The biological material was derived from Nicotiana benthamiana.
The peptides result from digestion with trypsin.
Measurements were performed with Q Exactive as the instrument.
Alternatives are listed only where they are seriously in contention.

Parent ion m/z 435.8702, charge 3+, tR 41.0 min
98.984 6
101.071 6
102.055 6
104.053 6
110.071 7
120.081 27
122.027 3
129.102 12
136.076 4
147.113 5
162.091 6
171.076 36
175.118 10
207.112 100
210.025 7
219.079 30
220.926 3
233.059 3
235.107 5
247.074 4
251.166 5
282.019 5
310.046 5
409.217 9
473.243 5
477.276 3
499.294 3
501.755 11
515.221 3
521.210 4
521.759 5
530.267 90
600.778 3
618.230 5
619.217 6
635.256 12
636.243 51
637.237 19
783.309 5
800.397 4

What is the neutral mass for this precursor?
Taking the proton mass 1.00728 off the m/z and then multiplying by 3 gives 1304.589 Da.

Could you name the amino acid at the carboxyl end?
Arginine, i.e. R.

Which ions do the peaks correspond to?
101.071 (Imm-Q), 104.053 (Imm-M), 175.118 (y1), 219.079 (a2), 247.074 (b2), 251.166 (y4^2), 409.217 (y8^2), 473.243 (y9^2), 501.755 (y10^2), 521.759 (y11-NH3^2), 530.267 (y11^2), 800.397 (y8-NH3)

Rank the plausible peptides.
DMGGQGGSDRLGR
Match confidence: 99%

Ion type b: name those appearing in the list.
b2.